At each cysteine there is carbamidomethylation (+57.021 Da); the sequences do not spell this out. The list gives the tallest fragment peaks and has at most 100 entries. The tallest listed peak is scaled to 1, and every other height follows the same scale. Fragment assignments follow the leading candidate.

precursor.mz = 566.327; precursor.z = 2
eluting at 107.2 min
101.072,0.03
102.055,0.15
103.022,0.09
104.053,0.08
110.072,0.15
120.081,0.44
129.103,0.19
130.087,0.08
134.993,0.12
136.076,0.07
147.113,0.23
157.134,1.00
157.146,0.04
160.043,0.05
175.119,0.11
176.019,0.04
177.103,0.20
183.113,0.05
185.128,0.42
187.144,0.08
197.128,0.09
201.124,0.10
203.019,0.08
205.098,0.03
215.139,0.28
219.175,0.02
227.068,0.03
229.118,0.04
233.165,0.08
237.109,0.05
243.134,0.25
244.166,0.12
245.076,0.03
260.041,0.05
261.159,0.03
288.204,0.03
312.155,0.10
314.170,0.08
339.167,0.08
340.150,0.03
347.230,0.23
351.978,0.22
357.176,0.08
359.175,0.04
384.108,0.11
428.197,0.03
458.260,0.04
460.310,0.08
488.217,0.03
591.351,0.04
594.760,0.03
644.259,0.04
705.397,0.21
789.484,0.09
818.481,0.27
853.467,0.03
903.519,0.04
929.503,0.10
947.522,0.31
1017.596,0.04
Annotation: imm E 102.055, imm M 104.053, y1-H2O 129.103, y1-NH3 130.087, y1 147.113, a2 157.134, int(LS-H2O) 183.113, b2 185.128, int(LS) 201.124, int(LE-CO) 215.139, int(LE) 243.134, b3 314.170, int(ELN-H2O) 339.167, y3 347.230, int(ELN) 357.176, int(LNM) 359.175, y4 460.310, int(ELNM) 488.217, y5 591.351, y6 705.397, y7 818.481, y8-H2O 929.503, y8 947.522
Best hit: ALELNMLSLK
Chance of being right: 0.99
Competing matches: none close
Backbone bonds with an ion: 7 of 9
Source protein: Phosphoserine aminotransferase (PSAT1, Q9Y617)
Order not fixed by the main ion series: A1-L2, S8-L9

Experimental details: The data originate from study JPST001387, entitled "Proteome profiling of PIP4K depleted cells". Sample origin: Homo sapiens. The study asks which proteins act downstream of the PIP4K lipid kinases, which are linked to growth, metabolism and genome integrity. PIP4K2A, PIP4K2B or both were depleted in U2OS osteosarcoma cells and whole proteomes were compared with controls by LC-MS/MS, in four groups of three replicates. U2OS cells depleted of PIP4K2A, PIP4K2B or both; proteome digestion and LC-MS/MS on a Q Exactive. The sample: strain: U2OS; material: cells. Cleavage enzyme: trypsin. The instrument was Q Exactive.